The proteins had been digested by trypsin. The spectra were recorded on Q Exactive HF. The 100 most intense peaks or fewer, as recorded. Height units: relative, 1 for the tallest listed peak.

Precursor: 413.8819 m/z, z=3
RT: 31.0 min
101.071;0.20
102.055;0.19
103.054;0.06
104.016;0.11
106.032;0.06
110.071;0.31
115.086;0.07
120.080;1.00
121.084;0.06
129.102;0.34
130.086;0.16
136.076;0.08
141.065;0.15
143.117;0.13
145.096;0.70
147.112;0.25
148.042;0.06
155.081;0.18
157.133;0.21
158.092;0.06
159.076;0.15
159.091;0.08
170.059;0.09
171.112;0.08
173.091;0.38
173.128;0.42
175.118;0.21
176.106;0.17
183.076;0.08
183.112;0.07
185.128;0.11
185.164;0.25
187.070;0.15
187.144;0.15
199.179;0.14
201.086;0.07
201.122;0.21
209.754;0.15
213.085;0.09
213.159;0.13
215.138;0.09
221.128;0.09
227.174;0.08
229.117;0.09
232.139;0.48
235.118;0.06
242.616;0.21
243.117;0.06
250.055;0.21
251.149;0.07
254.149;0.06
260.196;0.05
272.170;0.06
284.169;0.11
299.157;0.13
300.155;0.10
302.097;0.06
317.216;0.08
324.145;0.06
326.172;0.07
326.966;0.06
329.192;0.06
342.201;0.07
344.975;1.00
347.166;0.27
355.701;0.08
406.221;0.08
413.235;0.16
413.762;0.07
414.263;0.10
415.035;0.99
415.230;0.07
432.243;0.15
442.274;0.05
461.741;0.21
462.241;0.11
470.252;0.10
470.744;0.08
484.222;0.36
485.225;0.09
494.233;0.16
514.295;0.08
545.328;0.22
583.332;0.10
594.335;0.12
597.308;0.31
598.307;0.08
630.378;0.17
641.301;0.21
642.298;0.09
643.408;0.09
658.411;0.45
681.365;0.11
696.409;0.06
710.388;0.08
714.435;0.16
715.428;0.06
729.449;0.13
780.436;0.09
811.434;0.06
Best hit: EAVETLLHDGR
Reliability: 99%
PTMs: none
Elemental formula: C52H86N16O19
Monoisotopic mass: 1238.6255 Da
Precursor error: -1.3 ppm
Explained intensity: 24%
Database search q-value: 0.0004
Neutral mass: 1238.624 Da
Annotation: 175.118 [y1+], 232.139 [y2+], 347.166 [y3+], 484.222 [y4+], 242.616 [y4++], 597.308 [y5+], 299.157 [y5++], 710.388 [y6+], 355.701 [y6++], 811.434 [y7+], 406.221 [y7++], 470.744 [y8++], 201.086 [b2+], 300.155 [b3+], 158.092 [y1-NH3+], 461.741 [y8-H2O++], 183.076 [b2-H2O+], 102.055 [a1+], 173.091 [a2+], 110.071 [imm H], 243.117 [y4++ isotope], 462.241 [y8-H2O++ isotope], 485.225 [y4+ isotope], 598.307 [y5+ isotope]